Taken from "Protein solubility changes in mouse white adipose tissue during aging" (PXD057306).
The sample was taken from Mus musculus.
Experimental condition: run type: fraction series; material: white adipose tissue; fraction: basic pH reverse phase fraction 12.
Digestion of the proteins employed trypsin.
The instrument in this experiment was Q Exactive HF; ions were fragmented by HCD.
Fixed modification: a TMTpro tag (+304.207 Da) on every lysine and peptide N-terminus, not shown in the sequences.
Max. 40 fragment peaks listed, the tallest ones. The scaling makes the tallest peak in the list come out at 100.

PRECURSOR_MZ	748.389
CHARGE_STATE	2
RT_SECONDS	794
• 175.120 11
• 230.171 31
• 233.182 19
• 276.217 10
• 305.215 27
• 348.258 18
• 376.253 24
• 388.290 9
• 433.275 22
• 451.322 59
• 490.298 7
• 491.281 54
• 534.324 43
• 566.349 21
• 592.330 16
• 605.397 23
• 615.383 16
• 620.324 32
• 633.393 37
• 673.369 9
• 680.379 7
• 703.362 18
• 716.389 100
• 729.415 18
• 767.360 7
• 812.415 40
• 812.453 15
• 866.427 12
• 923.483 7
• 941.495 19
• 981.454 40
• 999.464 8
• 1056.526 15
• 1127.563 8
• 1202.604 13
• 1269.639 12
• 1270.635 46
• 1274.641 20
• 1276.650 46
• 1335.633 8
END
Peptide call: ADEM[Oxidation]YDK, almost certain
Formula: C52[13C]14H104N10[15N]4O22S; Calculated mass: 1494.7521 Da; Bonds covered: 6 of 6; Residues whose order the peaks leave open: none
Marked peaks:
ion	m/z
cleaved tag	305.215
a1	348.258
b1	376.253
y1	451.322
b2	491.281
y2	566.349
a3	592.330
b3	620.324
b4-CH4SO	703.362
parent-CH4SO²⁺	716.389
y3	729.415
b4	767.360
y4-CH4SO	812.453
b5-CH4SO	866.427
y5-CH4SO	941.495
b6-CH4SO	981.454
y6-CH4SO	1056.526